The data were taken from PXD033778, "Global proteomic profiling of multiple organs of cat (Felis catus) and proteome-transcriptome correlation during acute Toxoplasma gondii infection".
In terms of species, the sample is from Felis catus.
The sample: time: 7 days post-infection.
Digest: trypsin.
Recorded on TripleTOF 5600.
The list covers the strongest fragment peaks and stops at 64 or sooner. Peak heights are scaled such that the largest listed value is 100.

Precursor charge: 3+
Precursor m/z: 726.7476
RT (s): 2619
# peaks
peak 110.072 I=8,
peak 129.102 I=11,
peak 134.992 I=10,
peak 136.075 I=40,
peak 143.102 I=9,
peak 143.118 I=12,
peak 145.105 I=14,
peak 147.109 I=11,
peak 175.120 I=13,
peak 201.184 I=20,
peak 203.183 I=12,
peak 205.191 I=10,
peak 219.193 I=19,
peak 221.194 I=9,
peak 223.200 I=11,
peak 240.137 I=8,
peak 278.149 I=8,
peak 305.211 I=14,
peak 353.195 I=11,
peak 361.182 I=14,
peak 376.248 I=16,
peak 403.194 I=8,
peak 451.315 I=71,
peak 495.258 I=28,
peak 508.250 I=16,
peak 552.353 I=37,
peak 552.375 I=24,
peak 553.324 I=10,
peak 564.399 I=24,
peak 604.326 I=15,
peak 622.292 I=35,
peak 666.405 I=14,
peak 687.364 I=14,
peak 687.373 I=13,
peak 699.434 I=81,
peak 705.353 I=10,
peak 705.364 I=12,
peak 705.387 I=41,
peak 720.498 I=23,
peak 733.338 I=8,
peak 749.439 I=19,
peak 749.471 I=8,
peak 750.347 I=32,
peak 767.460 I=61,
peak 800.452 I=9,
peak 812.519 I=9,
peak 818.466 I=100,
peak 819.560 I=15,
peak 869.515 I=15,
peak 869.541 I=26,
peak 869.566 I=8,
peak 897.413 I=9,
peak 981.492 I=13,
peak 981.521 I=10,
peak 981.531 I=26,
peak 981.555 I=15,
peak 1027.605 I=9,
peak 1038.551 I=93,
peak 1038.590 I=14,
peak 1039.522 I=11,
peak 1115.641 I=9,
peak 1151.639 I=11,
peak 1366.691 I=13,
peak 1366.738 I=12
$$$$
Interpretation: [iTRAQ8plex]-ANNTLYGLSAGIFTK[iTRAQ8plex]
ID confidence: firm
Competing matches: nothing close
Modifications: an iTRAQ 8-plex tag on the N-terminus and an iTRAQ 8-plex tag on K15; Precursor mass error: -4.4 ppm; From protein: Aldehyde dehydrogenase domain-containing protein (ALDH1A1, A0ABI7Y9T4); Precursor neutral mass: 2177.221 Da
Interpreted peaks: imm Y at 136.075; intact tag at 305.211; b1 at 376.248; y1 at 451.315; y2 at 552.375; b3 at 604.326; b4-H2O at 687.373; y3 at 699.434; b4 at 705.387; b5-H2O at 800.452; y4 at 812.519; b5 at 818.466; y5 at 869.541; b6 at 981.531; y7 at 1027.605; b7 at 1038.551; b8 at 1151.639; b11 at 1366.738